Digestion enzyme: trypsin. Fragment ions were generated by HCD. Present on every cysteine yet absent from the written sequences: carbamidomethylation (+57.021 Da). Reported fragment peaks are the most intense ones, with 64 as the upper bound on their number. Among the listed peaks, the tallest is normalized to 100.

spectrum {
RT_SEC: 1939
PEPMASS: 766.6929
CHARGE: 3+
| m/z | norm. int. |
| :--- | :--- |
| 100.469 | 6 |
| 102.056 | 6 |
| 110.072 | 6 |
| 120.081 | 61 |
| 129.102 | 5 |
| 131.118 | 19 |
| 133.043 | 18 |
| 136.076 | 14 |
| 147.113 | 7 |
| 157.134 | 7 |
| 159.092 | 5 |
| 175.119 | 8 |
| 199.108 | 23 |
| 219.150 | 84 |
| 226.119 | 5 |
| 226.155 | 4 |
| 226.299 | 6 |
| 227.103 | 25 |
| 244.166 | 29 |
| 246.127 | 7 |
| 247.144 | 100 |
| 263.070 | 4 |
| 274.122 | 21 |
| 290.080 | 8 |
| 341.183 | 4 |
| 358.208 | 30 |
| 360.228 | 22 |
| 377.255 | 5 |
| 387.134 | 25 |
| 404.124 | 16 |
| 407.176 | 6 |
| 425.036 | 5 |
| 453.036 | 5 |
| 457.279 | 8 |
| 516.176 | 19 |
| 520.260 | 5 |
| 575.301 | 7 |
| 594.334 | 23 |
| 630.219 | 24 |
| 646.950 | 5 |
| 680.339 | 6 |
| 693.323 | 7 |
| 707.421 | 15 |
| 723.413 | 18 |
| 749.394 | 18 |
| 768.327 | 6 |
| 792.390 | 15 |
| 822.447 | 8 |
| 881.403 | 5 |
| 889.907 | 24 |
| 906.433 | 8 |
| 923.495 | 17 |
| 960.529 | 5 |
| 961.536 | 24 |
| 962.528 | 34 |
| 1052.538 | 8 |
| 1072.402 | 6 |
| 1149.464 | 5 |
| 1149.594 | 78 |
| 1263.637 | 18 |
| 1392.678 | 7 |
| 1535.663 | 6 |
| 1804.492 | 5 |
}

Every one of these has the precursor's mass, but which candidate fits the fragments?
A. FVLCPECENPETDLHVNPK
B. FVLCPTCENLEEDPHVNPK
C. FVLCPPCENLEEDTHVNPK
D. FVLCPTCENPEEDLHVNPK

It's A: FVLCPECENPETDLHVNPK. How many b and y ions match? 18 for A, 9 for B, 9 for C and 11 for D.

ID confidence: 99%
Fragment assignments: 147.11 [y1], 244.17 [y2], 358.21 [y3], 457.28 [y4], 594.33 [y5], 707.42 [y6], 822.45 [y7], 923.50 [y8], 1052.54 [y9], 1149.59 [y10], 575.30 [y10^2], 1263.64 [y11], 1392.68 [y12], 889.91 [y15^2], 646.95 [y16^3], 247.14 [b2], 360.23 [b3], 520.26 [b4], 1149.46 [b9], 129.10 [y1-H2O], 226.16 [y2-H2O], 341.18 [y3-NH3], 219.15 [a2], 199.11 [internal PE-CO], 227.10 [internal PE], 246.13 [internal LC-CO], 274.12 [internal LC], 290.08 [internal EC], 387.13 [internal CPE], 404.12 [internal CEN], 516.18 [internal PECE], 630.22 [internal PECEN], 693.32 [internal PETDLH], 102.06 [imm E], 110.07 [imm H], 120.08 [imm F], 133.04 [imm C(cam)]